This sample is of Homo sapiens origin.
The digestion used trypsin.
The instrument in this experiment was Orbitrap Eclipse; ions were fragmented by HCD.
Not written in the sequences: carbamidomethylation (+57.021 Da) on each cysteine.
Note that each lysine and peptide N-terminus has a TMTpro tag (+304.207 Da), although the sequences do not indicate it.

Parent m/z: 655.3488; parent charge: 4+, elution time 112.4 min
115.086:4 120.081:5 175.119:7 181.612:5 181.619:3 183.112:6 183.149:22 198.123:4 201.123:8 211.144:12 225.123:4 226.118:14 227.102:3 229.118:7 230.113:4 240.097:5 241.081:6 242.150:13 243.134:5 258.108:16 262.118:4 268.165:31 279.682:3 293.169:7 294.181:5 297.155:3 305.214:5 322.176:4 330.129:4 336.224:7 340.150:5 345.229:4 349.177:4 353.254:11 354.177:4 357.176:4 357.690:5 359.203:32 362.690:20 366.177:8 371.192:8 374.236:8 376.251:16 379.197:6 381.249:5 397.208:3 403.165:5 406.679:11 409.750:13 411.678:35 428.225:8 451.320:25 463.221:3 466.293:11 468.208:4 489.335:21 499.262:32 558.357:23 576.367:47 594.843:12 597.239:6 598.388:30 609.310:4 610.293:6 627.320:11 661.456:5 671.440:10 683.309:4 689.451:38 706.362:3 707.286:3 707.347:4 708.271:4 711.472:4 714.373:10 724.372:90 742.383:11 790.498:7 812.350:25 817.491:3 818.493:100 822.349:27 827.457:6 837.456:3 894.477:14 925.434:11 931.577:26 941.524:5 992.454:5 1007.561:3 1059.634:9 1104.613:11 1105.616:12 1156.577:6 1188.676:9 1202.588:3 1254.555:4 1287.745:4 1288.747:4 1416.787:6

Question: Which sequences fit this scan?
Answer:
- ALSLELQEVEPLGLPQAS[Phospho]PSR, secure, 99%

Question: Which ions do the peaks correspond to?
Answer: y1 at 175.119, int LS-H2O at 183.112, int PL-CO at 183.149, int PQ-CO at 198.123, int LS at 201.123, int PL at 211.144, int LE-H2O at 225.123, int PQ at 226.118, int EP at 227.102, int EV at 229.118, int QE-CO at 230.113, int QE-H2O at 240.097, int LQ at 242.150, int LE at 243.134, int QE at 258.108, int PLG at 268.165, int PQA at 297.155, intact tag at 305.214, int QEV at 357.176, y3 at 359.203, y7-H3PO4++ at 362.690, int ELQ at 371.192, b1 at 376.251, int PLGL at 381.249, int EPLG at 397.208, y7-NH3++ at 403.165, y7++ at 411.678, y4-H3PO4 at 428.225, b2 at 489.335, y5-H3PO4 at 499.262, b3-H2O at 558.357, b3 at 576.367, y5 at 597.239, y6-H3PO4 at 627.320, a4 at 661.456, b4-H2O at 671.440, b4 at 689.451, y6-H2O at 707.286, y13-NH3++ at 707.347, y6-NH3 at 708.271, y7-H3PO4 at 724.372, a5 at 790.498, b5 at 818.493, y7 at 822.349, y8-H3PO4 at 837.456, y9-H3PO4 at 894.477, b6 at 931.577, y9 at 992.454, y10-H3PO4 at 1007.561, b7 at 1059.634, y11-H3PO4 at 1104.613, y11-H3PO4 13C at 1105.616, b8 at 1188.676, y11 at 1202.588, b9 at 1287.745, b9 13C at 1288.747, b10 at 1416.787

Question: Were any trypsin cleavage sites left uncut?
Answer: None.

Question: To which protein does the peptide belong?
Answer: Enhancer of mRNA-decapping protein 4 (EDC4, Q6P2E9), residues 706 to 726.